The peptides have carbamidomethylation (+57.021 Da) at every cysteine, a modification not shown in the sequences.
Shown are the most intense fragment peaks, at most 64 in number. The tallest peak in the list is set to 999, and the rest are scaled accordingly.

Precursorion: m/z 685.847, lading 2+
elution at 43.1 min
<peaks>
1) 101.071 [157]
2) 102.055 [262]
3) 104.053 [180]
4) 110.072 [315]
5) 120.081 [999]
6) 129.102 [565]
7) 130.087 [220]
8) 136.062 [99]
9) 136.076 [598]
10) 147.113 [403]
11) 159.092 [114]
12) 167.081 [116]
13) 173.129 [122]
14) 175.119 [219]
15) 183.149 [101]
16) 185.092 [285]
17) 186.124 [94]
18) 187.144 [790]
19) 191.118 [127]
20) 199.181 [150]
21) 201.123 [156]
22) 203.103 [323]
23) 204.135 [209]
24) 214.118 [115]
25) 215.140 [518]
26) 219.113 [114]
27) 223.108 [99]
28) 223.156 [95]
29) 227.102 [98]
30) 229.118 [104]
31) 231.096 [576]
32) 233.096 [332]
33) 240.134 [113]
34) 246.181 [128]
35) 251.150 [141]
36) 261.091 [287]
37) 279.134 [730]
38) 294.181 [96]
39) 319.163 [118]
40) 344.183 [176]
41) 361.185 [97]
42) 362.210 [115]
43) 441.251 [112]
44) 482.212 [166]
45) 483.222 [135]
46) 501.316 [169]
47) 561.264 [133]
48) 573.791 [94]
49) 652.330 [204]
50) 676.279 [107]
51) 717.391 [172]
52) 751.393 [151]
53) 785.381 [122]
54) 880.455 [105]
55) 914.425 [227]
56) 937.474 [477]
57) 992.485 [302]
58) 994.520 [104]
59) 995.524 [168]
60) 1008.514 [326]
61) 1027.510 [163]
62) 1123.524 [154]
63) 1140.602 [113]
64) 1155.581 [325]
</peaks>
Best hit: TELIESEQFFK
Estimated probability: 99%
Modified residues: none | Molecular formula: C63H95N13O21 | Cleavages seen: 7 of 10 | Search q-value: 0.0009 | Taxon: Saccharomyces cerevisiae
Explained peaks:
<peaks>
1) 101.071 [157] <Q immonium>
2) 102.055 [262] <E immonium>
3) 104.053 [180] <?>
4) 110.072 [315] <?>
5) 120.081 [999] <F immonium>
6) 129.102 [565] <y1-H2O>
7) 130.087 [220] <y1-NH3>
8) 136.062 [99] <?>
9) 136.076 [598] <?>
10) 147.113 [403] <y1>
11) 159.092 [114] <?>
12) 167.081 [116] <?>
13) 173.129 [122] <?>
14) 175.119 [219] <?>
15) 183.149 [101] <?>
16) 185.092 [285] <?>
17) 186.124 [94] <?>
18) 187.144 [790] <?>
19) 191.118 [127] <?>
20) 199.181 [150] <?>
21) 201.123 [156] <?>
22) 203.103 [323] <a2>
23) 204.135 [209] <?>
24) 214.118 [115] <?>
25) 215.140 [518] <?>
26) 219.113 [114] <?>
27) 223.108 [99] <?>
28) 223.156 [95] <?>
29) 227.102 [98] <?>
30) 229.118 [104] <?>
31) 231.096 [576] <b2>
32) 233.096 [332] <?>
33) 240.134 [113] <?>
34) 246.181 [128] <?>
35) 251.150 [141] <?>
36) 261.091 [287] <?>
37) 279.134 [730] <?>
38) 294.181 [96] <y2>
39) 319.163 [118] <?>
40) 344.183 [176] <b3>
41) 361.185 [97] <?>
42) 362.210 [115] <?>
43) 441.251 [112] <y3>
44) 482.212 [166] <?>
45) 483.222 [135] <?>
46) 501.316 [169] <?>
47) 561.264 [133] <?>
48) 573.791 [94] <?>
49) 652.330 [204] <?>
50) 676.279 [107] <?>
51) 717.391 [172] <?>
52) 751.393 [151] <?>
53) 785.381 [122] <y6>
54) 880.455 [105] <?>
55) 914.425 [227] <y7>
56) 937.474 [477] <?>
57) 992.485 [302] <?>
58) 994.520 [104] <?>
59) 995.524 [168] <?>
60) 1008.514 [326] <?>
61) 1027.510 [163] <y8>
62) 1123.524 [154] <?>
63) 1140.602 [113] <y9>
64) 1155.581 [325] <?>
</peaks>

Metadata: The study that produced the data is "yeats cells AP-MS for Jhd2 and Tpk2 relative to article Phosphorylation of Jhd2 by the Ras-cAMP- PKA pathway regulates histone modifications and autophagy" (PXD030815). The specimen is from Saccharomyces cerevisiae. The protease here was trypsin. Fragmentation by HCD; spectra measured on Q Exactive HF.